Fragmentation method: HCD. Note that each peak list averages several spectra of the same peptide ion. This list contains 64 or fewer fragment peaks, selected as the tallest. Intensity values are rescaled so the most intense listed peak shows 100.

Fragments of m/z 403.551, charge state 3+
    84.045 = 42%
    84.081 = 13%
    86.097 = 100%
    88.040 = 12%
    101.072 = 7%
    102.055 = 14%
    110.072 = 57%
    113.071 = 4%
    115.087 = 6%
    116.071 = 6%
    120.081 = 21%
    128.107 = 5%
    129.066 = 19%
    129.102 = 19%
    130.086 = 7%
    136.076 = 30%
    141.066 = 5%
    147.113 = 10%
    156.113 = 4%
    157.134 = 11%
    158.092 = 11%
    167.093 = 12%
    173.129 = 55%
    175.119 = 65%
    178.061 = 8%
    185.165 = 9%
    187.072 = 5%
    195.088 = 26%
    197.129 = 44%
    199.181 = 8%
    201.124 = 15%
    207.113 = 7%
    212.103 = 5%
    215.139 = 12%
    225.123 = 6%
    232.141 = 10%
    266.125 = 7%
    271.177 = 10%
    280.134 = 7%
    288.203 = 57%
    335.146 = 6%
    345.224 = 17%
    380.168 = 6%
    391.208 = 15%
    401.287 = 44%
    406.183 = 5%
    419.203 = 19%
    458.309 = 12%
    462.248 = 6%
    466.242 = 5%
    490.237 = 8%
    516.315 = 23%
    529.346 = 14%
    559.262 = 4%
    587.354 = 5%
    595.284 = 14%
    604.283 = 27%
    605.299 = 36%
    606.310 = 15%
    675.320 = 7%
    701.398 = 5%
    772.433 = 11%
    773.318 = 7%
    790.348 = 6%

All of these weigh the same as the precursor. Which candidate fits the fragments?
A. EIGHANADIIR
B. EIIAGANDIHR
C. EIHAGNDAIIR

A. Ion types: b and y; matched: 7 for A, 1 for B and 5 for C.

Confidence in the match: confident
Fragment assignments: Imm-E-H2O = 84.05, Imm-L/I = 86.10, Imm-D = 88.04, a1 = 102.06, Imm-H = 110.07, y1-NH3 = 158.09, int(GH-CO) = 167.09, y1 = 175.12, int(AD) = 187.07, int(GH) = 195.09, a2 = 215.14, b2-H2O = 225.12, int(GHA) = 266.13, y2-NH3 = 271.18, y2 = 288.20, int(GHAN) = 380.17, y3 = 401.29, b4-H2O = 419.20, b5-H2O = 490.24, y4 = 516.32, y5 = 587.35, b6-H2O = 604.28, b7-H2O = 675.32, y6 = 701.40, y7 = 772.43, b8-H2O = 790.35